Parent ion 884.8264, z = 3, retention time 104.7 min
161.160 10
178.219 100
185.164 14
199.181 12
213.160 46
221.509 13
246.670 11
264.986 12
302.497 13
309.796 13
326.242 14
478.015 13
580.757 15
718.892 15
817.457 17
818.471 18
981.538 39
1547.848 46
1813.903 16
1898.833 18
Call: VLLYGLGEIFPIENIYSATK(gg)IGK - weak, 55%
Explained peaks: a2 185.164, b2 213.160, b3 326.242, y7 818.471, y8 981.538, y13 1547.848

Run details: This sample is of Homo sapiens origin. Recorded for this sample: strain: HEK293T; material: cells; genotype: mysterin wild type overexpression; extract: K-ε-GG ubiquitin remnant peptide enrichment. The peptides come from proteins digested with trypsin. Fragmentation by HCD; spectra measured on Orbitrap Fusion Lumos.